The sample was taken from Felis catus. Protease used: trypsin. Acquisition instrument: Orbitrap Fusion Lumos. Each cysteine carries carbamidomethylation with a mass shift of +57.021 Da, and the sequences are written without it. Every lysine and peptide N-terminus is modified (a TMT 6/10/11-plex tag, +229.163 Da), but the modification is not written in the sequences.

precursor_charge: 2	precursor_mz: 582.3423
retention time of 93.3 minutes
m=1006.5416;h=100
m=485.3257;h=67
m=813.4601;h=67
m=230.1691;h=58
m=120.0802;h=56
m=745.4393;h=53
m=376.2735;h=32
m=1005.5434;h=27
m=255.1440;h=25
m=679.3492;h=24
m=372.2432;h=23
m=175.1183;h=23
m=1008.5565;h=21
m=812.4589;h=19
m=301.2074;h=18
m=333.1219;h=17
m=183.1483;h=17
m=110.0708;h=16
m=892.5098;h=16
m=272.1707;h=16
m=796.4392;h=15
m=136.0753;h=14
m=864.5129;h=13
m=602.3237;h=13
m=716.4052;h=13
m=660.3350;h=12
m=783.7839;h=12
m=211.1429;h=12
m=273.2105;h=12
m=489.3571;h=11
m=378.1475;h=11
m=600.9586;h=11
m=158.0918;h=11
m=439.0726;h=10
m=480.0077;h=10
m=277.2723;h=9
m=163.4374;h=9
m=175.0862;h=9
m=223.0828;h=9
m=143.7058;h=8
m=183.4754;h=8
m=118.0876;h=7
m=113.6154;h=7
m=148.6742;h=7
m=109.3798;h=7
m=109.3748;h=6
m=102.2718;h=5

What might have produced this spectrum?
1) AALPYFPR (0.99)

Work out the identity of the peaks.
{"485.3257": "b(3)", "230.1691": "tag ion", "120.0802": "F immonium", "745.4393": "b(5)", "255.1440": "y(2)-17", "679.3492": "y(5)", "372.2432": "b(2)", "175.1183": "y(1)", "301.2074": "b(1)", "892.5098": "b(6)", "272.1707": "y(2)", "136.0753": "Y immonium", "864.5129": "a(6)", "273.2105": "a(1)", "158.0918": "y(1)-17"}

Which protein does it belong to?
Olfactomedin like 3 (OLFML3, A0ABI8ADT0), residues 340 to 347.

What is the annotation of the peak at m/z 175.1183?
Ion y(1) is the peak at m/z 175.1183: the last residue (R), charge 1+.

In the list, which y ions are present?
y1, y2 and y5.

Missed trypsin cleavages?
No site was missed.